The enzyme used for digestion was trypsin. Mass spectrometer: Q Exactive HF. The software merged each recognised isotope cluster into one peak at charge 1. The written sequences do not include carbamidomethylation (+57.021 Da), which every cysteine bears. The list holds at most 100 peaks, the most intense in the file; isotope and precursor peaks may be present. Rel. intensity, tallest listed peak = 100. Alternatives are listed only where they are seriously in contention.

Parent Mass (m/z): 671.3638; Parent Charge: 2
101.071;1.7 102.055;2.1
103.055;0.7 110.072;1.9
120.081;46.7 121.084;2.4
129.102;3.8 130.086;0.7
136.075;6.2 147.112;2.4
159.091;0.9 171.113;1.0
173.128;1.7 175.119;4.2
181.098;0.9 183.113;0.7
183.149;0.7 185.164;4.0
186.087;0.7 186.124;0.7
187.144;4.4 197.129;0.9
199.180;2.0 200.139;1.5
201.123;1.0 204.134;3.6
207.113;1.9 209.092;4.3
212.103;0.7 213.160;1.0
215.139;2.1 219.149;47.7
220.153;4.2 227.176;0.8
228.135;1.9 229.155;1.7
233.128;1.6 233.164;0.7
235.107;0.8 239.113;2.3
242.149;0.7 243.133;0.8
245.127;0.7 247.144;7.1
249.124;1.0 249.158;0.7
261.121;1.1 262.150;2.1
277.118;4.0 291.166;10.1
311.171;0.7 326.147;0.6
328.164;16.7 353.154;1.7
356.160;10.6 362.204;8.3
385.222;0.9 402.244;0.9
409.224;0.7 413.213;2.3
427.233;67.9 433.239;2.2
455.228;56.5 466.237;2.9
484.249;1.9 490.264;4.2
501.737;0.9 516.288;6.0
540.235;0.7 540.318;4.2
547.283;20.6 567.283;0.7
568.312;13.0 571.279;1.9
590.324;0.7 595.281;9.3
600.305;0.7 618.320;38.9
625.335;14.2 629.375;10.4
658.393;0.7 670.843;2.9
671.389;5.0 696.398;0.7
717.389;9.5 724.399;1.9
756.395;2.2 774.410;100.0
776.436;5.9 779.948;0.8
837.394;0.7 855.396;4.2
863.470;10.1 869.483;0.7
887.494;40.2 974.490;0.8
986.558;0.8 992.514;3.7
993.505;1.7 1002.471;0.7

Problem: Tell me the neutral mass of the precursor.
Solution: It comes to 1340.713 Da, via (m/z − 1.00728) × 2.

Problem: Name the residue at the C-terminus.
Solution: Lysine, written K.

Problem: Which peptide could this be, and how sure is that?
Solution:
1. [Gln->pyro-Glu]-QPFVIGVAGGAASGK (99%)

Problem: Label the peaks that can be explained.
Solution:
ion	m/z
Imm-Q	101.071
Imm-F	120.081
Imm-F isotope	121.084
y1-H2O	129.102
y1-NH3	130.086
y1	147.112
internal-IG	171.113
a2	181.098
internal-VI-CO	185.164
internal-AGG	186.087
y2-H2O	186.124
y2	204.134
b2	209.092
internal-VI	213.160
internal-FV-CO	219.149
internal-FV-CO isotope	220.153
internal-GVA	228.135
internal-PF	245.127
internal-FV	247.144
y3	291.166
a3	328.164
b3	356.160
y4	362.204
a4	427.233
y5	433.239
b4	455.228
y6	490.264
a5	540.318
y7	547.283
b5	568.312
y8-H2O	600.305
y8	618.320
b6	625.335
y9	717.389
b7	724.399
y10-H2O	756.395
y10	774.410
y11-H2O	869.483
y11	887.494
y12	986.558

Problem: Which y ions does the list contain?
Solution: y1, y2, y3, y4, y5, y6, y7, y8, y9, y10, y11 and y12.

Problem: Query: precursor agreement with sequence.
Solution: Against the calculated m/z of 671.3617, the error is +3.1 ppm.